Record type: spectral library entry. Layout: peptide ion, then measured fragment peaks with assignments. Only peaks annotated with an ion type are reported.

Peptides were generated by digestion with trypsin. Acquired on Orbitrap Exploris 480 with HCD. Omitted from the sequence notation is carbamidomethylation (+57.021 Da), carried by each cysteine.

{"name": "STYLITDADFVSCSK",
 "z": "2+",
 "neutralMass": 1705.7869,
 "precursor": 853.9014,
 "msms": {"120.081": [17, "immonium F"], "129.102": [11, "y1-H2O"], "130.086": [4, "y1-NH3"], "136.076": [100, "immonium Y"], "147.113": [10, "y1"], "161.092": [5, "a2"], "171.076": [7, "b2-H2O"], "189.087": [10, "b2"], "199.180": [8, "int(LI-CO)"], "215.140": [5, "int(IT)"], "217.083": [3, "int(TD)"], "227.176": [4, "int(LI)"], "234.145": [8, "y2"], "237.122": [2, "int(TY-CO)"], "249.160": [16, "int(YL-CO)"], "265.119": [4, "int(TY)"], "277.155": [16, "int(YL)"], "302.099": [3, "int(DAD)"], "334.140": [90, "b3-H2O"], "352.151": [57, "b3"], "362.171": [3, "int(DFV)"], "378.202": [3, "int(TYL)"], "390.239": [2, "int(YLI)"], "394.176": [16, "y3"], "403.145": [4, "int(TDAD)"], "437.240": [12, "a4"], "447.224": [8, "b4-H2O"], "449.167": [3, "int(DADF)"], "463.197": [3, "y4-H2O"], "465.235": [32, "b4"], "481.208": [53, "y4"], "550.325": [2, "a5"], "560.308": [2, "b5-H2O"], "578.320": [4, "b5"], "580.276": [16, "y5"], "727.344": [20, "y6"], "842.372": [13, "y7"], "913.408": [20, "y8"], "1028.435": [25, "y9"], "1111.471": [5, "y10-H2O"], "1129.483": [76, "y10"], "1224.556": [4, "y11-H2O"], "1242.567": [42, "y11"], "1355.653": [12, "y12"], "1518.715": [2, "y13"]}}
ID confidence: 0.99

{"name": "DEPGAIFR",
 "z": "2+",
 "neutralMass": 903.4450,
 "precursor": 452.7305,
 "msms": {"120.081": [20, "immonium F"], "158.092": [9, "y1-NH3"], "175.119": [42, "y1"], "217.082": [63, "a2"], "226.118": [12, "int(PGA)"], "227.067": [12, "b2-H2O"], "242.150": [4, "int(GAI)"], "245.077": [52, "b2"], "305.161": [51, "y2-NH3"], "322.189": [13, "y2"], "330.695": [62, "y6++"], "435.270": [11, "y3"], "506.308": [23, "y4"], "563.330": [100, "y5"], "660.382": [81, "y6"]}}
ID confidence: 0.99

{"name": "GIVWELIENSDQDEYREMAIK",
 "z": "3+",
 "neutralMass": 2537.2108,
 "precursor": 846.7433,
 "msms": {"129.102": [63, "y1-H2O"], "130.086": [33, "y1-NH3"], "136.076": [45, "immonium Y"], "143.118": [100, "a2"], "147.113": [72, "y1"], "159.092": [93, "immonium W"], "171.113": [76, "b2"], "199.181": [30, "int(LI-CO)"], "215.139": [25, "int(EL-CO)"], "227.176": [18, "int(LI)"], "243.134": [35, "int(EL)"], "244.093": [12, "int(EN)"], "258.161": [21, "int(VW-CO)"], "260.197": [30, "y2"], "261.091": [9, "int(EM)"], "270.182": [45, "b3"], "286.156": [42, "int(VW)"], "288.135": [14, "int(WE-CO)"], "316.130": [62, "int(WE)"], "331.234": [16, "y3"], "356.218": [11, "int(ELI)"], "415.198": [26, "int(VWE)"], "429.213": [35, "int(WEL)"], "456.259": [18, "b4"], "462.274": [11, "y4"], "488.227": [10, "int(REMA)"], "528.282": [10, "int(IVWE)"], "585.297": [16, "b5"], "641.808": [11, "y10++"], "698.384": [13, "b6"], "742.838": [14, "y12++"], "747.418": [11, "y6"], "799.860": [36, "y13++"], "855.376": [15, "y14-H2O++"], "855.875": [20, "y14-NH3++"], "864.377": [64, "y14++"], "910.484": [17, "y7"], "920.922": [61, "y15++"], "977.463": [65, "y16++"], "1032.979": [17, "y17-H2O++"], "1039.525": [21, "y8"], "1041.986": [50, "y17++"], "1135.027": [35, "y18++"], "1282.608": [20, "y10"], "1484.668": [17, "y12"], "1598.708": [16, "y13"], "1727.753": [15, "y14"]}}
ID confidence: 0.99